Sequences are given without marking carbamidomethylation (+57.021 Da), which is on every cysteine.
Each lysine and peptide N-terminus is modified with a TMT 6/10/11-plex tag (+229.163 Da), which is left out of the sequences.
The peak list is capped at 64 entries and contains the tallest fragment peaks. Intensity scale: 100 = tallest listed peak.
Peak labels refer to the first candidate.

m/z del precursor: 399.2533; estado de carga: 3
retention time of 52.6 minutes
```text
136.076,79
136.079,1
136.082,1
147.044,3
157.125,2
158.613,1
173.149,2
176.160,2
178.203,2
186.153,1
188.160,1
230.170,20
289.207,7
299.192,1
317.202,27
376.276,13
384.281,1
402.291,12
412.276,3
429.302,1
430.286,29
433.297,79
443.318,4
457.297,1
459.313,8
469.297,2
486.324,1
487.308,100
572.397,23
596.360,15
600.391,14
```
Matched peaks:
- 136.076: Imm-Y
- 230.170: intact tag
- 289.207: a(1)
- 317.202: b(1)
- 376.276: y(1)
- 402.291: a(2)
- 412.276: b(2)-H2O
- 430.286: b(2)
- 433.297: y(2)
- 459.313: a(3)
- 469.297: b(3)-H2O
- 487.308: b(3)
- 572.397: a(4)
- 596.360: y(3)
- 600.391: b(4)
Top hit: SLGLYGK 99%
Mods: only the fixed ones
Elemental formula: C50[13C]8H96N10[15N]2O14
Share of listed intensity explained: 94%
Cleavages seen: 6 of 6
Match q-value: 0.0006

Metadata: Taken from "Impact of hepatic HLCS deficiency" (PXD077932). Organism of origin: Mus musculus. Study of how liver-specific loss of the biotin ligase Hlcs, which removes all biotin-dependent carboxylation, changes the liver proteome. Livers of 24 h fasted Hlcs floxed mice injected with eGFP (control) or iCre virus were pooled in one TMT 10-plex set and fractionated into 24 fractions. Recorded for this sample: run type: fraction series; material: liver; genotype: Hlcs floxed; time: 24 h fasted; tmt mix: eGFP-injected control and iCre-injected Hlcs liver knockout; fraction: 12. Proteolytic enzyme: trypsin. Tandem mass spectra were obtained on Orbitrap Fusion Lumos by means of HCD fragmentation.